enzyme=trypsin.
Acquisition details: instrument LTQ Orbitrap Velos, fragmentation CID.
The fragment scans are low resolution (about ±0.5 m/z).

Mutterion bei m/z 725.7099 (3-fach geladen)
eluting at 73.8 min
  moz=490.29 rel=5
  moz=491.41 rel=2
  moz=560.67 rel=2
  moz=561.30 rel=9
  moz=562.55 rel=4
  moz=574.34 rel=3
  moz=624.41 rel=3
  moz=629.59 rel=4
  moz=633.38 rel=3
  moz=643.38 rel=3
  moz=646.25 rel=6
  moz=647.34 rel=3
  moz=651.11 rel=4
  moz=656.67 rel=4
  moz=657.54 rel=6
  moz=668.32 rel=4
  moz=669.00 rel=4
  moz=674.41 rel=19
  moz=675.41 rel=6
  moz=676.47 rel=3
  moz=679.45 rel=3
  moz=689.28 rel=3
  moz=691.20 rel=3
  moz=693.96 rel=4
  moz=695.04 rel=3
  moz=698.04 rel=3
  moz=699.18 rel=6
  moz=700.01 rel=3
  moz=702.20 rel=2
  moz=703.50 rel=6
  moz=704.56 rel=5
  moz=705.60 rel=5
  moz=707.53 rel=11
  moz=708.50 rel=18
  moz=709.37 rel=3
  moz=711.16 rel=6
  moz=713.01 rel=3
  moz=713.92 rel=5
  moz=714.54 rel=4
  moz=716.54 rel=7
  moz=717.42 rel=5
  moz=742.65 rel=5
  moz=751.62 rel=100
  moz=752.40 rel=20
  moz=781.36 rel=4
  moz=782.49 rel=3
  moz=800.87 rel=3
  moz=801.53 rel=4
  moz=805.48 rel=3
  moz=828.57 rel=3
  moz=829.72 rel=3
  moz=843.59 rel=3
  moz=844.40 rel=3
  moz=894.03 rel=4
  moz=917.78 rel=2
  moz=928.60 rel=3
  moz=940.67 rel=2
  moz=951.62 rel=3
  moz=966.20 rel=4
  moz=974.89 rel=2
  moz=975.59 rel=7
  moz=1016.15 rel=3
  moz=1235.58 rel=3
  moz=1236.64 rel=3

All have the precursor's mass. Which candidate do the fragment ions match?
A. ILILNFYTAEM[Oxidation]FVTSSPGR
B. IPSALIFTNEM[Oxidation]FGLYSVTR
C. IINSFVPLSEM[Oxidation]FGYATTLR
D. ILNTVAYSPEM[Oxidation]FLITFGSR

Choice C (IINSFVPLSEM[Oxidation]FGYATTLR). How many b and y ions match? 3 for A, 3 for B, 10 for C and 6 for D.

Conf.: firm, 99%
Interpreted peaks:
490.29,y4
561.30,y5
674.41,b6
675.41,b6 13C
707.53,y6-NH3
751.62,y13(2+)
781.36,y7
928.60,y8